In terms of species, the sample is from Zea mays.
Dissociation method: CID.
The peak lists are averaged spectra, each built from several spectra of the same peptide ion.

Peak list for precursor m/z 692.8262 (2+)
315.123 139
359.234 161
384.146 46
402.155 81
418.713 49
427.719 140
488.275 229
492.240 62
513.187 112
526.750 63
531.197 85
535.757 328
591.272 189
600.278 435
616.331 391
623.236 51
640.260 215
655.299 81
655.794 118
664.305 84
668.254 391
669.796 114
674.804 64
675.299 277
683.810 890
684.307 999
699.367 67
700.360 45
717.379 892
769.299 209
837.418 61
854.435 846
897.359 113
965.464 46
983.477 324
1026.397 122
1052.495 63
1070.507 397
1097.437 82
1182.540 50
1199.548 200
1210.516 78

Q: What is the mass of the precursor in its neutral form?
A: Multiplying (m/z − 1.00728) by 2 gives a neutral mass of 1383.638 Da.

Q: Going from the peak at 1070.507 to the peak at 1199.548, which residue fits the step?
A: Observed 129.041, residue mass 129.043, matched to glutamate (E).

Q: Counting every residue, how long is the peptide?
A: 12 residues long.

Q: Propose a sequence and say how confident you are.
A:
1. GQESEHTQEAIR: near certain

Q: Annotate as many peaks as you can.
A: p-NH3²⁺ 684.307 | y6 717.379 | p-H2O²⁺ 683.810 | y7 854.435 | y10²⁺ 600.278 | y9 1070.507 | b6 668.254 | y5 616.331 | y9²⁺ 535.757 | y8 983.477 | y4 488.275 | a6 640.260 | b7 769.299 | y10 1199.548 | y10-H2O²⁺ 591.272 | y3 359.234 | y7²⁺ 427.719 | b3 315.123 | b9 1026.397 | y11-NH3²⁺ 655.794 | b8 897.359 | b5-H2O 513.187 | b5 531.197 | y11²⁺ 664.305 | b10 1097.437 | y11-H2O²⁺ 655.299 | b4 402.155 | b11 1210.516 | y6-H2O 699.367 | y9-H2O 1052.495 | y9-H2O²⁺ 526.750 | y8²⁺ 492.240 | y7-H2O²⁺ 418.713 | b4-H2O 384.146 | y8-H2O 965.464 | y6-H2O isotope 700.360

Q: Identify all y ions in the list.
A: y3, y4, y5, y6, y7, y8, y9, y10 and y11.

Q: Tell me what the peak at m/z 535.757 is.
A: At m/z 535.757 the ion is y9²⁺, which denotes the last 9 residues (SEHTQEAIR), charge 2+.